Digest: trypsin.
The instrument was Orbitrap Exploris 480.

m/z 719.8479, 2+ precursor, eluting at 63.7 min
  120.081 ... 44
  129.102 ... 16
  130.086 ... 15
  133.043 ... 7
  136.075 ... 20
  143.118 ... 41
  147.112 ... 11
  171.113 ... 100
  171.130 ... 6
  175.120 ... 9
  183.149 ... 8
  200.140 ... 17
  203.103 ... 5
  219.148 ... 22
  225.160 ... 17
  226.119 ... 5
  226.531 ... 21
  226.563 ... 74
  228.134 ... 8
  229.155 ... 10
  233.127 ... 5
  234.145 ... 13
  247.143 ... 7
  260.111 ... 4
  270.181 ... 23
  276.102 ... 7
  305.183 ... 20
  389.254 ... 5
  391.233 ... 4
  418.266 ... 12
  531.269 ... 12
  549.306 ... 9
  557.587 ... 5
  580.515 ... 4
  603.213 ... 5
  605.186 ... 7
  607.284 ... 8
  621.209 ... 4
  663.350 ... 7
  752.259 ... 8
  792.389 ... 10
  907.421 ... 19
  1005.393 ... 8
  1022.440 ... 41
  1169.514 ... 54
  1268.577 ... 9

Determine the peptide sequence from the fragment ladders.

Neutral precursor mass: 1437.681 Da, from m/z 719.8479 at charge 2+.

y series | from C-terminus | start H2O + H+ (19.018):
y1 147.112: +128.094 = K
y2 234.145: +87.033 = S
y3 305.183: +71.038 = A
y4 418.266: +113.083 = L/I
y5 549.306: +131.040 = M
y6 663.350: +114.044 = N
y7 792.389: +129.039 = E
y8 907.421: +115.032 = D
y9 1022.440: +115.019 = D
y10 1169.514: +147.074 = F
y11 1268.577: +99.063 = V
Gap from the last y ion to MH+: 170.11 = a gap that fits A + V, or G + L/I (order open)

b series from the N-terminal end, starting value H+ (1.007):
b2 171.113: +170.106 = a gap that fits A + V, or G + L/I (order open)
b3 270.181: +99.068 = V

From these steps alone: {170.106}VFDDENMLASK. Mass does not tell L from I, so L stands for either.

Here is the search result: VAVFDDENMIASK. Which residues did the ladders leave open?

Gap 170.106 -> VA (170.106)
Whole peptide: calculated 1437.681 Da, measured 1437.681.

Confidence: 0.99
Annotation: immonium F at 120.081; y1-H2O at 129.102; y1-NH3 at 130.086; a2 at 143.118; y1 at 147.112; b2 at 171.113; internal-VF-CO at 219.148; y2 at 234.145; internal-VF at 247.143; b3 at 270.181; y3 at 305.183; y4 at 418.266; y5 at 549.306; y6 at 663.350; y7 at 792.389; y8 at 907.421; y9 at 1022.440; y10 at 1169.514; y11 at 1268.577